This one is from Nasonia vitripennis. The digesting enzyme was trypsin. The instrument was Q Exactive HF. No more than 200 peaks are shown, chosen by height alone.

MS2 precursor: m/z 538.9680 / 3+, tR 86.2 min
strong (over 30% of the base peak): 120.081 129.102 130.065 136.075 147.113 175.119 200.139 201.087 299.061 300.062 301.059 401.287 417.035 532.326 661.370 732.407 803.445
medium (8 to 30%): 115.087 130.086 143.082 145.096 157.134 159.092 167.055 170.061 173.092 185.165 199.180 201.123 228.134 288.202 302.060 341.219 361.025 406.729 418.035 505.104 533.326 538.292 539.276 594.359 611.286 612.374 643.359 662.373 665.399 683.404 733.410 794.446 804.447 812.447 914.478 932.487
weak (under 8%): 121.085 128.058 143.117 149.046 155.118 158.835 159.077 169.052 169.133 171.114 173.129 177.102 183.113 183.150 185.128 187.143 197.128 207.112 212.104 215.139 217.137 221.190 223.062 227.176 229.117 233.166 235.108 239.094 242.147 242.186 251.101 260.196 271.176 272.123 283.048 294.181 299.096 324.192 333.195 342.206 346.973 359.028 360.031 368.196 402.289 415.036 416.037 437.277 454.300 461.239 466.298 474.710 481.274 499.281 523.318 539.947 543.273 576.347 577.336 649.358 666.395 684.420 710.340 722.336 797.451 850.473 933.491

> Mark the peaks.
y1 +R 175.119; y2 +L 288.202; y3 +I 401.287; y4 +M 532.326; y5 +E 661.370; y6 +A 732.407; y7 +A 803.445; y8 +E 932.487; b2 +QV 228.134; b3 +L 341.219; b4 +L 454.300; b6 +SA 612.374; b7 +A 683.404; b8 +E 812.447; y2-NH3 271.176; y5-H2O 643.359; y8-H2O 914.478; b3-NH3 324.192; b4-NH3 437.277; b5-H2O 523.318; b6-H2O 594.359; b7-H2O 665.399; b8-H2O 794.446; a2 200.139; internal AAE 272.123; y3 13C 402.289; y4 13C 533.326; y5 13C 662.373; y6 13C 733.410; y7 13C 804.447; y8 13C 933.491

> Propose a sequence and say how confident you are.
QVLLSAAEAAEMILR
Conf.: 99%
Alternative assignments: none

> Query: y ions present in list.
y1, y2, y3, y4, y5, y6, y7 and y8.

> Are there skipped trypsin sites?
No missed cleavages.

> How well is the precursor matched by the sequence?
Error +0.7 ppm vs. calculated m/z 538.9676.

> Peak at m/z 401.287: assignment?
m/z 401.287 represents y3, namely the last 3 residues (ILR), charge 1+.